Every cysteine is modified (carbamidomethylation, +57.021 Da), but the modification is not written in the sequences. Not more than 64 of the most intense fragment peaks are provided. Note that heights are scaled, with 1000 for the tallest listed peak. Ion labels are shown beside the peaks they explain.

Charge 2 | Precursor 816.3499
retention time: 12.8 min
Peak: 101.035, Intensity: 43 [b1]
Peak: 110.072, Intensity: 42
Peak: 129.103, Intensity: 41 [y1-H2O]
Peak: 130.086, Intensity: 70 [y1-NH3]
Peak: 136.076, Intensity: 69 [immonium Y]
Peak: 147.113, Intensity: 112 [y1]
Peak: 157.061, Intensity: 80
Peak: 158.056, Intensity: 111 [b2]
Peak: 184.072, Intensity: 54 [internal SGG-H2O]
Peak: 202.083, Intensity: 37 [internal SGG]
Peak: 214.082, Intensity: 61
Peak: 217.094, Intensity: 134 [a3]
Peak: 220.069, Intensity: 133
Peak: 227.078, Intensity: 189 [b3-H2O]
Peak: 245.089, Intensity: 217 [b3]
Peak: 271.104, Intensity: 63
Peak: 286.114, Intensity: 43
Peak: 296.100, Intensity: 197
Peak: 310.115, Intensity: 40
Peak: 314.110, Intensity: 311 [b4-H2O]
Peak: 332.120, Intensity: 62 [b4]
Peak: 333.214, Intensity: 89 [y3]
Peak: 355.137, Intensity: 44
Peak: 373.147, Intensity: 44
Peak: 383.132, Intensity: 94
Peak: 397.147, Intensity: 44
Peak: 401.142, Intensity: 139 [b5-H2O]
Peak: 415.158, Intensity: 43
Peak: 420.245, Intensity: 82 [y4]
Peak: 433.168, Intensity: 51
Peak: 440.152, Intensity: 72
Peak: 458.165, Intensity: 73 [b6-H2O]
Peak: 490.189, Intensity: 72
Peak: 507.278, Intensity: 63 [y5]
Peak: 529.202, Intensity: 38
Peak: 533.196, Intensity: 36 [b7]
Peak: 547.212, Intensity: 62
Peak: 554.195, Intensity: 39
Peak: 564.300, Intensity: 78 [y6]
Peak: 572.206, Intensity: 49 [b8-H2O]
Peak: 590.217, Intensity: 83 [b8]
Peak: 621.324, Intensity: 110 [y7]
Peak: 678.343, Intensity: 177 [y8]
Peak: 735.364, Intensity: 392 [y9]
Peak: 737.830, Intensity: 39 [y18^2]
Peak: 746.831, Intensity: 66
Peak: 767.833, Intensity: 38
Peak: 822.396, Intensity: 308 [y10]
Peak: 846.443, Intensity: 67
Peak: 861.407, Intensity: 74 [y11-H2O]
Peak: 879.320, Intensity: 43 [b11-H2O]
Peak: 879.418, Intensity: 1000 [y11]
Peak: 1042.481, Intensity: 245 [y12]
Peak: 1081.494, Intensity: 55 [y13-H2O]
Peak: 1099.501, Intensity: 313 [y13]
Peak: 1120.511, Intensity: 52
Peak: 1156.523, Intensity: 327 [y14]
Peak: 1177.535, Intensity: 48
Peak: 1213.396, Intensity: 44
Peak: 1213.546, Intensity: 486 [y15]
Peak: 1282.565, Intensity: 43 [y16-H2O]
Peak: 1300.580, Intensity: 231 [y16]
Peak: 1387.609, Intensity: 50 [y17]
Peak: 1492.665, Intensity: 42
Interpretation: [+43.0058]-GGSSSGGGYGSGGGGSSSVK (65%)
Observed mass: 1630.685 Da

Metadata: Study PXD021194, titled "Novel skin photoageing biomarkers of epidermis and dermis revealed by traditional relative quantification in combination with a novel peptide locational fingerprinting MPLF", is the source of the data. Biological source: Homo sapiens. Sample conditions: material: skin epidermis. Digest: trypsin. Instrument used: Q Exactive. Fragmentation used: HCD.